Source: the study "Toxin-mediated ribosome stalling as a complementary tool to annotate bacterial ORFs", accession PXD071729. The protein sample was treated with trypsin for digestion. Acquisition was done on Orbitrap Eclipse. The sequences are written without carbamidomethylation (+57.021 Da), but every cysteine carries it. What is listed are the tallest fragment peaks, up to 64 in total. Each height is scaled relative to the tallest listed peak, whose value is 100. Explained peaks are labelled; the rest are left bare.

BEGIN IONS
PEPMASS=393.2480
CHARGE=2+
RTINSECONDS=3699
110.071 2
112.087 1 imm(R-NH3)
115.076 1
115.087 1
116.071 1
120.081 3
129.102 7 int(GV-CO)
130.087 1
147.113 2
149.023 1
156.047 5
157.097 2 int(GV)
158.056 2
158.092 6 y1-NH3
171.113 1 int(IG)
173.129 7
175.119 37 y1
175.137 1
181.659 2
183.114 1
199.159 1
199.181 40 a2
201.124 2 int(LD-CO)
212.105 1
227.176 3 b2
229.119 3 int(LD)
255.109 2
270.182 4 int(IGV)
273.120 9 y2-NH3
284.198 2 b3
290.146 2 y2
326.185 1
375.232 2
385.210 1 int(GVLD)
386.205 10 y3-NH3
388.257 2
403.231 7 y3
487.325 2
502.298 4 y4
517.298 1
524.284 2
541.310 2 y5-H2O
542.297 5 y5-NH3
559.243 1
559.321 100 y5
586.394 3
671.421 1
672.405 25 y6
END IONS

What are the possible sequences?
IIGVLDR
Estimated confidence: near certain, 99%
Lower-ranked matches: none found

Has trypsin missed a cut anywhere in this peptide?
Missed cleavages: none.

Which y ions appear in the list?
y1, y2, y3, y4, y5 and y6.

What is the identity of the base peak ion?
It is y5 at m/z 559.321: the last 5 residues (GVLDR), charge 1+.

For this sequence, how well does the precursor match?
+1.0 ppm, based on a calculated m/z of 393.2476.